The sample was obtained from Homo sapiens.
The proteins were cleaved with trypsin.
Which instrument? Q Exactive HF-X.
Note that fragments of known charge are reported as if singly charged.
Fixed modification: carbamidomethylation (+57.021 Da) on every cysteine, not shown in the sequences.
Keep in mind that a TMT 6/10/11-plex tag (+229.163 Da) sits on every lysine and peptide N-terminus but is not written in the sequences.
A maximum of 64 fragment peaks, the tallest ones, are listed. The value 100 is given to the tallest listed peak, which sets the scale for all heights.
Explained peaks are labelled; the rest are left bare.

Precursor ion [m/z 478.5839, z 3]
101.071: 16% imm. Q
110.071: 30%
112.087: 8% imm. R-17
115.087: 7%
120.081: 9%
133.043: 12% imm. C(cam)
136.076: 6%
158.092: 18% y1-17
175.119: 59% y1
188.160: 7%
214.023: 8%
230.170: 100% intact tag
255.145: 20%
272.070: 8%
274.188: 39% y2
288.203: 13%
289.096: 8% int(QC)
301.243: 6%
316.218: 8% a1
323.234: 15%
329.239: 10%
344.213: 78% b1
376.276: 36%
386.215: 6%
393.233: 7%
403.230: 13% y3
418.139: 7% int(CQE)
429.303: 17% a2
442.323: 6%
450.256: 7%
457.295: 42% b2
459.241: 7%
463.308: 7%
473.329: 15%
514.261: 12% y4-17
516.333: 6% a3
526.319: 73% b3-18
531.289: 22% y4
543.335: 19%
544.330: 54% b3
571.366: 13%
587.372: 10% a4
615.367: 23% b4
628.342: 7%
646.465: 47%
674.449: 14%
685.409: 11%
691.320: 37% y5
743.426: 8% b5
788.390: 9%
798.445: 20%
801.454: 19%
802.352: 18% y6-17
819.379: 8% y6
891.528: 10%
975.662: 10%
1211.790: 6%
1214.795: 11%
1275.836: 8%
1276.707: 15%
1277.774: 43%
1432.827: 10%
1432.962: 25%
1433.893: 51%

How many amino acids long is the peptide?
Number of residues: 10.

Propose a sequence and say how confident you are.
NLSAQCQEVR, 99%